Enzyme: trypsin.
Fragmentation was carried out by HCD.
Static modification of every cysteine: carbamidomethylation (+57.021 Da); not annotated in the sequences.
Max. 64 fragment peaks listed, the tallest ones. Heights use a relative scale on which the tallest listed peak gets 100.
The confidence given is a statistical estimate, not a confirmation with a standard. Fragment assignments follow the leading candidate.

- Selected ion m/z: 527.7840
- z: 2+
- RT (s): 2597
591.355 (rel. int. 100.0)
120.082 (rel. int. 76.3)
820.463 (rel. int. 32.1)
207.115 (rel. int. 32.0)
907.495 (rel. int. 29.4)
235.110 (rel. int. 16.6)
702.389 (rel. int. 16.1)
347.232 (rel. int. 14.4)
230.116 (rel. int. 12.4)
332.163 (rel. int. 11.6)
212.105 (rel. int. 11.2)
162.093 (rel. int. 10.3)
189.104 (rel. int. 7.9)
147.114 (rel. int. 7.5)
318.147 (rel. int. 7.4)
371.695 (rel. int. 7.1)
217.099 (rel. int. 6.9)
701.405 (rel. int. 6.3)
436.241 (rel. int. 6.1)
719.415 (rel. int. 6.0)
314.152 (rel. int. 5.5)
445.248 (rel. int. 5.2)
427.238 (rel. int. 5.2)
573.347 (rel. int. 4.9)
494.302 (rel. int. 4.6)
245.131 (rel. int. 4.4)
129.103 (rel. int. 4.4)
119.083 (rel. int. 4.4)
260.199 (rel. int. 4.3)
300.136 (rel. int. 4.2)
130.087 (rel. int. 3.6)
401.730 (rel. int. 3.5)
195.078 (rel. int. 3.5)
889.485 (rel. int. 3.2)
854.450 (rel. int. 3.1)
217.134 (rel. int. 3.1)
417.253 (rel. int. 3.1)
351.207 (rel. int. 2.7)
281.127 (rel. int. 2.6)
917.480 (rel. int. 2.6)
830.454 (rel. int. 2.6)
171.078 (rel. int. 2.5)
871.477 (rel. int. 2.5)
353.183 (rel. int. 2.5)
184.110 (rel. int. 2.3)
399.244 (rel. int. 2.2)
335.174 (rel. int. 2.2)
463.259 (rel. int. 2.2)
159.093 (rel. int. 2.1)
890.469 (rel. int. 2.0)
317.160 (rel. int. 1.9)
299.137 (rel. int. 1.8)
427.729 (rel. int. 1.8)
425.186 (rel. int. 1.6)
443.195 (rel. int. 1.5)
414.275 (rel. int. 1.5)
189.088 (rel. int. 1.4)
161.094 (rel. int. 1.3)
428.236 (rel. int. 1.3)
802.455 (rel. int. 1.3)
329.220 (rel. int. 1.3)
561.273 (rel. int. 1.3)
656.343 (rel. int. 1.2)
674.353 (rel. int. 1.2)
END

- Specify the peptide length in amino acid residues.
  A total of 9 residues.

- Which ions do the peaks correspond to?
  147.114: y1 +K
260.199: y2 +L
347.232: y3 +S
494.302: y4 +F
591.355: y5 +P
719.415: y6 +Q
820.463: y7 +T
907.495: y8 +S
235.110: b2 +FS
561.273: b5 +TQP
129.103: y1-H2O
130.087: y1-NH3
329.220: y3-H2O
573.347: y5-H2O
701.405: y6-H2O
702.389: y6-NH3
351.207: y6-H2O(2+)
802.455: y7-H2O
401.730: y7-H2O(2+)
889.485: y8-H2O
890.469: y8-NH3
445.248: y8-H2O(2+)
217.099: b2-H2O
318.147: b3-H2O
207.115: a2
161.094: ST-CO internal
171.078: ST-H2O internal
189.088: ST internal
212.105: TQ-H2O internal
217.134: PF-CO internal
230.116: TQ internal
245.131: PF internal
314.152: PFS-H2O internal
332.163: PFS internal
120.082: imm F

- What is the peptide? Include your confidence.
  1) FSTQPFSLK (confident)

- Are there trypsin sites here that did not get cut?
  None were missed.

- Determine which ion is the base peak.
  m/z 591.355 represents y5, namely the last 5 residues (PFSLK), charge 1+.